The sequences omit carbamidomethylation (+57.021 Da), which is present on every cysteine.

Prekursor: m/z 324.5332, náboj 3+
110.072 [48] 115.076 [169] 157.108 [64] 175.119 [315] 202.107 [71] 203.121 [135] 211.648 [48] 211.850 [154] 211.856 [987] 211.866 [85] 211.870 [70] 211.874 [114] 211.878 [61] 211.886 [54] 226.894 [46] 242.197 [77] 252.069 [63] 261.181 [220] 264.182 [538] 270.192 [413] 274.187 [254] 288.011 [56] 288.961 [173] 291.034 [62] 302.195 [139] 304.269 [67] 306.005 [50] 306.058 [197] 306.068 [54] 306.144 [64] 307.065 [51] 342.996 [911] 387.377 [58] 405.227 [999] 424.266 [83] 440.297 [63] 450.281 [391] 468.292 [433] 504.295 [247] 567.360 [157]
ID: RLPTVMVR
Certainty: 0.99
Alternatives: none in contention
Modified residues: none; Explained intensity: 41%; Taxon: Homo sapiens; Measured neutral mass: 970.578 Da
Fragment annotation: 157.11 (y1-H2O), 175.12 (y1), 242.20 (a2), 270.19 (b2), 274.19 (y2), 405.23 (y3), 440.30 (a4), 450.28 (b4-H2O), 468.29 (b4), 504.30 (y4), 567.36 (b5)

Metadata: Taxonomy: Homo sapiens. Recorded for this sample: strain: U2OS; material: cells; extract: SUMO-modified peptides enriched; method: Q Exactive HF, fractionated; fraction: fraction 6. The digestion used trypsin. Note that fragmentation was by HCD.